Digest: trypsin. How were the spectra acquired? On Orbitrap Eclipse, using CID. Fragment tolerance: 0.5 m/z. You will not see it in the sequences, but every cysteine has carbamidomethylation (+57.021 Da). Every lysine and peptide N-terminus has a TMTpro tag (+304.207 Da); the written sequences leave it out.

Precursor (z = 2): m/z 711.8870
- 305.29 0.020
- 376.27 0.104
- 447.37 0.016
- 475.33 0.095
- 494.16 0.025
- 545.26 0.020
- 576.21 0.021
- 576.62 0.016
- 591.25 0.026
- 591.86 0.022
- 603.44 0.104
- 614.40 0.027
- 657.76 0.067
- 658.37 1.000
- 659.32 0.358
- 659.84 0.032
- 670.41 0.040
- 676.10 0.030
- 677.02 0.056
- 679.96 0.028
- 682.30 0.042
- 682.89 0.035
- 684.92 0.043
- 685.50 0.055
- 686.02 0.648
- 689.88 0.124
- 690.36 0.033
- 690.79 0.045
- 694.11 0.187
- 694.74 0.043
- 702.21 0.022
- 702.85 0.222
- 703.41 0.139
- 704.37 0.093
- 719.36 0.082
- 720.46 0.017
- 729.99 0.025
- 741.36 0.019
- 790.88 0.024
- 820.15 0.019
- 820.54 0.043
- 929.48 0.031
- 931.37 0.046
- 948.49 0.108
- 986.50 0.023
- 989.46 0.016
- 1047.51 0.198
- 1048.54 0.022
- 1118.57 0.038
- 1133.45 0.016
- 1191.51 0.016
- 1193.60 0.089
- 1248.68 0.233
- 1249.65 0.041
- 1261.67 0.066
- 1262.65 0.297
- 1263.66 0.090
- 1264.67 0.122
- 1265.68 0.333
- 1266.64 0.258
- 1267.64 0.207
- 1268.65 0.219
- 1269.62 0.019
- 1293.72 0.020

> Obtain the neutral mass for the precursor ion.
1421.759 Da. Working: subtract the proton mass 1.00728 from the m/z, then multiply by 2.

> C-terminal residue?
R, that is, arginine.

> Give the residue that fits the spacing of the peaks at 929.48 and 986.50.
Gap: 57.02 | Match: glycine (G) | Residue mass: 57.02

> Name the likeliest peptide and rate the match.
AVQTPQGFDR (confidence 99%)

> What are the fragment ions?
b9	1248.68
prec-H2O 2+	702.85
y9	1047.51
y8	948.49
b3	603.44
b1	376.27
b2	475.33
y6	719.36
y8-NH3	931.37
y7	820.54
b9 isotope	1249.65
b6	929.48
y4	494.16
b7	986.50
y9 isotope	1048.54
y6 isotope	720.46
a2	447.37

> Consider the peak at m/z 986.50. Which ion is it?
For m/z 986.50, the assignment is b7: the first 7 residues (AVQTPQG), charge 1+.

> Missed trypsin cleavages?
None present.

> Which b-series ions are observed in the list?
b1, b2, b3, b6, b7 and b9.

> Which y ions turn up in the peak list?
y4, y6, y7, y8 and y9.